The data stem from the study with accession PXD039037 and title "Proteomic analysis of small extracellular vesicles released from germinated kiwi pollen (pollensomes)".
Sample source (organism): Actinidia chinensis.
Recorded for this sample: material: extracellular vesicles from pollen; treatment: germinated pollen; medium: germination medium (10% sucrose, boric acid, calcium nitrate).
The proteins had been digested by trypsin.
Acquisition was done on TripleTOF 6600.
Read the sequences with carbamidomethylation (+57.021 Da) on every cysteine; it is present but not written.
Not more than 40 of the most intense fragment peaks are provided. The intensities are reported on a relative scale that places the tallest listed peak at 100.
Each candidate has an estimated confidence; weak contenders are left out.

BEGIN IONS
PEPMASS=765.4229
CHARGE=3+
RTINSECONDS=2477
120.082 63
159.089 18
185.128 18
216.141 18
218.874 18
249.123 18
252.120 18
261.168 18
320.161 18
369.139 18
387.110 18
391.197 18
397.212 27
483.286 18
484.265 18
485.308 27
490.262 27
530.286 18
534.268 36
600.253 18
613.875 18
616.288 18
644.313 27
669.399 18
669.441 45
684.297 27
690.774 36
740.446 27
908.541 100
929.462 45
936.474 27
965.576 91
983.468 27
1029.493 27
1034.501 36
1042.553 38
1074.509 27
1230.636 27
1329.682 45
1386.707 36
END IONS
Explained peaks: 485.308 = y5, 669.441 = y7, 908.541 = y10, 965.576 = y11, 483.286 = y11(2+), 249.123 = b2, 320.161 = b3, 391.197 = b4, 490.262 = b5, 929.462 = b10, 1042.553 = b11, 1230.636 = b13, 1329.682 = b14, 1386.707 = b15, 185.128 = int AI, 120.082 = F immonium
Match: TFAAVGVDPAIMGVGPAAAIPAAVK
Conf.: probable
Not ruled out: n/a
Modified residues: none; Mass error: -1.5 ppm; Matched intensity: 53%; Bond coverage: 11 of 24; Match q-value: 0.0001; From protein: acetyl-CoA C-acyltransferase (CEY00_Acc02006, A0A2R6PXL4); Protein positions: 321-345; Observed mass: 2293.247 Da